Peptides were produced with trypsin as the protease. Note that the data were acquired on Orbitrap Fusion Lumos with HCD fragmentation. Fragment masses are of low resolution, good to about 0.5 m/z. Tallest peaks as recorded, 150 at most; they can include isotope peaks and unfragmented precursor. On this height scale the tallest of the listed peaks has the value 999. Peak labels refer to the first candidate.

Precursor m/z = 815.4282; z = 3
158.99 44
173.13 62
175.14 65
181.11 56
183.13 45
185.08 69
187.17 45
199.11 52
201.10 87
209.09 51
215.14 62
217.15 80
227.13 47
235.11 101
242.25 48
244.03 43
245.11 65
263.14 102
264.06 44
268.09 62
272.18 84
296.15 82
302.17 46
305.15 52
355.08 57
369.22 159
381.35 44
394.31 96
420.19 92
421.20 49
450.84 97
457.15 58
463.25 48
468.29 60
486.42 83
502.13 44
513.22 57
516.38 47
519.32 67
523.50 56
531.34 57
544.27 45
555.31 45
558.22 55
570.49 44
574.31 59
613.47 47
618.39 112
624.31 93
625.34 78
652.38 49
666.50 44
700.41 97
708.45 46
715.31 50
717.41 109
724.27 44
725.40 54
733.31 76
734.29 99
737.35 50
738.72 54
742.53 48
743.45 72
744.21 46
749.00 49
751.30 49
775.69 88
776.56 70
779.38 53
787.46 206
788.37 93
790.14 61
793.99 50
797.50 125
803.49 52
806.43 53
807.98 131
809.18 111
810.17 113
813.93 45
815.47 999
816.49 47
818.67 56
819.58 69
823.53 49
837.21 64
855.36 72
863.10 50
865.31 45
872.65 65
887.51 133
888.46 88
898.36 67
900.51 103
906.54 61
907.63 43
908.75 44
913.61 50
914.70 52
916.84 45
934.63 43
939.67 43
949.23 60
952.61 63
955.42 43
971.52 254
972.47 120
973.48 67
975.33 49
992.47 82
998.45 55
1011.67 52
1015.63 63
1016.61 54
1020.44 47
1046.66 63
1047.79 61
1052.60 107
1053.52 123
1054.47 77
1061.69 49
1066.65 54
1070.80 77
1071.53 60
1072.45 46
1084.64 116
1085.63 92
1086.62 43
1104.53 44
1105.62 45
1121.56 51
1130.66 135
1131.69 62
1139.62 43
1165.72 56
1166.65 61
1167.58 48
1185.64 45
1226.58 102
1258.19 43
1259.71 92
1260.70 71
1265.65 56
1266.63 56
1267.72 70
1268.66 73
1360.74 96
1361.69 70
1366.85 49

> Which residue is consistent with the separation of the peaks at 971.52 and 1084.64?
The difference is 113.12, which corresponds to leucine or isoleucine (L/I), residue mass 113.08.

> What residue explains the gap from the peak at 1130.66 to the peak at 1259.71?
The two peaks differ by 129.05; this matches glutamate (E), residue mass 129.04.

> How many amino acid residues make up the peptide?
It contains 23 residues.

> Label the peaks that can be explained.
- y3 +ASK, 305.15
- y4 +D, 420.19
- y5 +V, 519.32
- y6 +V, 618.39
- y7 +V, 717.41
- y9 +GL, 887.51
- y10 +Q, 1015.63
- y11 +D, 1130.66
- y12 +E, 1259.71
- y13 +T, 1360.74
- y14++ +L, 737.35
- y18++, 975.33
- y21++ +TTG, 1104.53
- b6, 624.31
- b7 +Y, 787.46
- b7++, 394.31
- b8 +L, 900.51
- b8++, 450.84
- b9 +A, 971.52
- b9++, 486.42
- b10 +L, 1084.64
- b11 +T, 1185.64
- b13++ +ED, 715.31
- b14++ +Q, 779.38
- b15++ +G, 807.98
- b20++, 1070.80
- b10-H2O, 1066.65
- b7 isotope, 788.37
- y9 isotope, 888.46
- b9 isotope, 972.47
- b10 isotope, 1085.63
- y11 isotope, 1131.69
- y12 isotope, 1260.70
- y13 isotope, 1361.69

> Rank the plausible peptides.
HVTTGQYLALTEDQGLVVVDASK, high

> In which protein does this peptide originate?
Ryanodine receptor 1 (RYR1, P21817), residues 283 to 305.

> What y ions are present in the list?
y3, y4, y5, y6, y7, y9, y10, y11, y12, y13, y14, y18 and y21.

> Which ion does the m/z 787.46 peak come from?
m/z 787.46 represents b7, namely the first 7 residues (HVTTGQY), charge 1+.

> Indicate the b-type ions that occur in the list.
b6, b7, b8, b9, b10, b11, b13, b14, b15 and b20.